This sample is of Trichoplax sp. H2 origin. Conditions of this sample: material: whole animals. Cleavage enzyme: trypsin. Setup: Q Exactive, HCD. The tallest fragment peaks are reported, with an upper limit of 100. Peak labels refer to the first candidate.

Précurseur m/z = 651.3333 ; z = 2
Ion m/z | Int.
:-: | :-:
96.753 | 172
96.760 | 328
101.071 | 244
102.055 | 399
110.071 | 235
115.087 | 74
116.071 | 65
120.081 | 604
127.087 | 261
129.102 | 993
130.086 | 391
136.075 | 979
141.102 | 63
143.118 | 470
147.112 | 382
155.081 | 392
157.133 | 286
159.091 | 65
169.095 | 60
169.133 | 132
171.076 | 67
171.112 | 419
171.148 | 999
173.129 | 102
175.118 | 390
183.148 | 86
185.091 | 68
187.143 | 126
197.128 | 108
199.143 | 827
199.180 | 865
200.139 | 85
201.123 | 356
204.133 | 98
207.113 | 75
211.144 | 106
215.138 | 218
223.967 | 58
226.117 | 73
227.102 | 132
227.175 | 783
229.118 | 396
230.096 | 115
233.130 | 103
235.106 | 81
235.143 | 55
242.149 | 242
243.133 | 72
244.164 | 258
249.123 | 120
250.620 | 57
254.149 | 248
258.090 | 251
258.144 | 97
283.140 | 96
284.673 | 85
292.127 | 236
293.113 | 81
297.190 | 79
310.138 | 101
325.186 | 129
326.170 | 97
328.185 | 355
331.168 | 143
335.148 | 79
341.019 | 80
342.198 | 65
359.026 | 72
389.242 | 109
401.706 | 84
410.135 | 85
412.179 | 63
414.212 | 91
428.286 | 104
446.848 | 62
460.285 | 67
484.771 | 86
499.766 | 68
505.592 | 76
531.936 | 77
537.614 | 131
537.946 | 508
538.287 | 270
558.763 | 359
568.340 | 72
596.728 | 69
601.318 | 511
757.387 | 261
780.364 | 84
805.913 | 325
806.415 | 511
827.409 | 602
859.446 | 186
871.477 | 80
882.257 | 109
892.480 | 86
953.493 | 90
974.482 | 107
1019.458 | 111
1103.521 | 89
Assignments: 147.112 is y_1 | 601.318 is y_5 | 827.409 is y_7 | 414.212 is y_7++ | 974.482 is y_8 | 1103.521 is y_9 | 199.143 is b_2 | 328.185 is b_3 | 129.102 is y_1-H2O | 130.086 is y_1-NH3 | 258.144 is y_2-H2O | 171.148 is a_2 | 326.170 is internal-PLD | 102.055 is immonium E | 120.081 is immonium F
Call: VVEFPEPLDEK (0.99)
Theoretical neutral mass: 1300.6551 Da | Mass error: -2.3 ppm | Intensity explained: 30% | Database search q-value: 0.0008 | Source protein: STAT transcription factor protein interaction domain-containing protein (TRIADDRAFT_52438, B3RID7) | Residues: 565-575 | Measured neutral mass: 1300.652 Da | Stretches of unproven order: P5-E6, P7-E10